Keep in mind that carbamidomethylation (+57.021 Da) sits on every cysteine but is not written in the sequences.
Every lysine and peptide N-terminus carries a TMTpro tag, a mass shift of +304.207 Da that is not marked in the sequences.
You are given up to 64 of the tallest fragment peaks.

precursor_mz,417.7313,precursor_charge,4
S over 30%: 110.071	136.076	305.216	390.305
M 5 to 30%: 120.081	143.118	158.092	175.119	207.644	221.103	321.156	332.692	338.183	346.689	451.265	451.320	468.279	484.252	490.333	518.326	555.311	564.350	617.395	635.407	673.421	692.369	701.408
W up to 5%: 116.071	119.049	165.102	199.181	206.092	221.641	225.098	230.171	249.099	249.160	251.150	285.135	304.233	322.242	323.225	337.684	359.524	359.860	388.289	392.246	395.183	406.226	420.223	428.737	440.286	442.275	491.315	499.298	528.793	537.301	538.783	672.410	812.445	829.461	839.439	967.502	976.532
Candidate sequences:
1. YSHFQHLLYR, probability 99%
Mods: only the fixed ones | Chemical formula: C73[13C]7H115N19[15N]2O18 | Matched intensity: 63% | Cleavages seen: 9 of 9 | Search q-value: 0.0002 | Protein: BLOC-2 complex member HPS3 (HPS3, Q969F9) | Protein positions: 286-295 | Protein's organism: Homo sapiens | Precursor neutral mass: 1666.896 Da | Order not shown by the fragments: none
Labelled peaks:
imm H: 110.071
imm F: 120.081
imm Y: 136.076
y1-NH3: 158.092
y1: 175.119
int(SH): 225.098
int(HL): 251.150
int(HF): 285.135
cleaved tag: 305.216
y2-NH3: 321.156
b3-H2O^2: 337.684
y2: 338.183
b3^2: 346.689
b4^2: 420.223
a1: 440.286
y3: 451.265
b1: 468.279
b5^2: 484.252
b2-H2O: 537.301
b2: 555.311
y4: 564.350
b3: 692.369
y5: 701.408
y6-NH3: 812.445
y6: 829.461
b4: 839.439
b5: 967.502
y7: 976.532

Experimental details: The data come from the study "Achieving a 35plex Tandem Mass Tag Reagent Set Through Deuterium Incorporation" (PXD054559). Sample source (organism): Homo sapiens. Sample details: material: cells. Digest: trypsin. Fragmentation method: HCD.